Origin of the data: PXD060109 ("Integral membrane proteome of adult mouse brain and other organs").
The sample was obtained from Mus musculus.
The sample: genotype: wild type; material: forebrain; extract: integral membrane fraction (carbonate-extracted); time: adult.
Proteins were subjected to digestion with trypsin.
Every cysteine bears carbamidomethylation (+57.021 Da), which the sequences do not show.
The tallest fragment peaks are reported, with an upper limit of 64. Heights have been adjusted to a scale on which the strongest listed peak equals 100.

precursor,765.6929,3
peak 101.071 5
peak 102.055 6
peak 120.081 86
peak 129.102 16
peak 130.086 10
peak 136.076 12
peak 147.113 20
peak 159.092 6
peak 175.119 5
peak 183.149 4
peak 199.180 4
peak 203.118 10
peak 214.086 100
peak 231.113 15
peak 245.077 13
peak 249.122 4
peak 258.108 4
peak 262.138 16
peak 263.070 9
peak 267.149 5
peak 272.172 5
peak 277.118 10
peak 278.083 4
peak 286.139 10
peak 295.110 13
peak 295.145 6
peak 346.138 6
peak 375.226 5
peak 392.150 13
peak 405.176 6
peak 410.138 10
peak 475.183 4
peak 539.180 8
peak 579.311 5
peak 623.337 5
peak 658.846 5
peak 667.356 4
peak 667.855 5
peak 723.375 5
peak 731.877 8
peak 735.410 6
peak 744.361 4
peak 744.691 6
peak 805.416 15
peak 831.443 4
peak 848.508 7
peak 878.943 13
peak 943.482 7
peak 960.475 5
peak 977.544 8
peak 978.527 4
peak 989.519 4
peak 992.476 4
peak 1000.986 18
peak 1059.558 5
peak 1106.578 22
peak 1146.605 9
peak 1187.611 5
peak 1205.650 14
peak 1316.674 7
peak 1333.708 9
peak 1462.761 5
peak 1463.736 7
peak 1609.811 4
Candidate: FM[Oxidation]DEFFEQVEEIRGFIDK (prob. 99%)
Chemical formula: C105H151N23O33S
Calculated mass: 2294.0565 Da
Intensity explained: 67%
Cleavages seen: 15 of 17
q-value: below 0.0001
Source protein: Syntaxin-1A (Stx1a, O35526)
Position in protein: 29-46
Taxon: Mus musculus
Assignments: y(1) at 147.113, y(2) at 262.138, y(3) at 375.226, y(5) at 579.311, y(6) at 735.410, y(7) at 848.508, y(8) at 977.544, y(9) at 1106.578, y(10) at 1205.650, y(11) at 1333.708, y(11)++ at 667.356, y(12) at 1462.761, y(12)++ at 731.877, y(13) at 1609.811, y(13)++ at 805.416, y(14)++ at 878.943, y(15)++ at 943.482, y(16)++ at 1000.986, b(2) at 295.110, b(3) at 410.138, b(4) at 539.180, y(1)-H2O at 129.102, y(1)-NH3 at 130.086, y(11)-NH3 at 1316.674, y(11)-NH3++ at 658.846, y(12)-NH3++ at 723.375, y(16)-NH3++ at 992.476, b(2)-CH4SO at 231.113, b(3)-CH4SO at 346.138, b(4)-CH4SO at 475.183, parent-CH4SO+++ at 744.361, int DE at 245.077, int EF-CO at 249.122, int EQ at 258.108, int M[Oxidation]D at 263.070, int FF-CO at 267.149, int EF at 277.118, int FF at 295.145, int FEQ at 405.176, immonium Q at 101.071, immonium E at 102.055, immonium F at 120.081, y(11)++ isotope at 667.855, parent-CH4SO+++ isotope at 744.691